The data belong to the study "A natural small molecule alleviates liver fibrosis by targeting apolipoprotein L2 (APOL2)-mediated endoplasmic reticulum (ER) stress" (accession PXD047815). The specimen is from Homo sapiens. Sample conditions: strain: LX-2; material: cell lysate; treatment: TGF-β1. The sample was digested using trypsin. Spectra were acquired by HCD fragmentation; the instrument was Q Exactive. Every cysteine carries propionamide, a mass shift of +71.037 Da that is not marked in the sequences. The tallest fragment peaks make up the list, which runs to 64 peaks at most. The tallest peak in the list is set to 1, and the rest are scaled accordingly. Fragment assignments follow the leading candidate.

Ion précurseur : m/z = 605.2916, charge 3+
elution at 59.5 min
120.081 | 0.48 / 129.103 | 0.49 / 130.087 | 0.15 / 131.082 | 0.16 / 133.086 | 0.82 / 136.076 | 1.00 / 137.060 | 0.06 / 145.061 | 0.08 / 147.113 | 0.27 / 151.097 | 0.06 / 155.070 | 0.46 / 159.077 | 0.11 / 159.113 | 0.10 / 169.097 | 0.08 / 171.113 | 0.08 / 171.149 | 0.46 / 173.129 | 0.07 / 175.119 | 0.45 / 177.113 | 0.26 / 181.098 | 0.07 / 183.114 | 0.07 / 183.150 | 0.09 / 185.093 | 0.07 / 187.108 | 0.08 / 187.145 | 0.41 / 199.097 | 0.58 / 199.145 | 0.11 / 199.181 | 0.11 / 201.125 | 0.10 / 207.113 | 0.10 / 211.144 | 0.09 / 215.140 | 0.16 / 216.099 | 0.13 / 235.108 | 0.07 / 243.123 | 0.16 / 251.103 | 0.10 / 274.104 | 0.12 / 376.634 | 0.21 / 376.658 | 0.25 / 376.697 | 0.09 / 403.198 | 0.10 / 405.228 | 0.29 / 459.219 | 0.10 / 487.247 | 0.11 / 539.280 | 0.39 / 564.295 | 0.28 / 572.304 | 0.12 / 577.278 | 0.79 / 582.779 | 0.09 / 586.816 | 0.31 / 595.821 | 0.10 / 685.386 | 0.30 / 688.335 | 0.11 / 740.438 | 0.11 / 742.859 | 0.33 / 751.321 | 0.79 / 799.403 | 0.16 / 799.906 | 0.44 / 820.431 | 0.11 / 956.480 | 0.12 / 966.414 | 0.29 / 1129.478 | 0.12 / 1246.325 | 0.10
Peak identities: 175.119 is y1 +R, 405.228 is y3 +VM, 577.278 is y5 +GD, 751.321 is y6 +C, 966.414 is y8 +SQ, 1129.478 is y9 +Y, 159.077 is b2 +TG, 274.104 is b3 +D, 459.219 is b5 +GK, 572.304 is b6 +I, 685.386 is b7 +L, 131.082 is a2, 136.076 is Imm-Y
Proposed sequence: TGDGKILYSQCGDVMR
Chance of being right: 0.99
Modified residues: only the fixed ones | Error: +1.7 ppm | Bonds covered: 10 of 15 | Species: Homo sapiens | Observed mass: 1812.853 Da | Order taken from the database: T1-G2, G4-K5, S9-Q10, G12-D13, V14-M15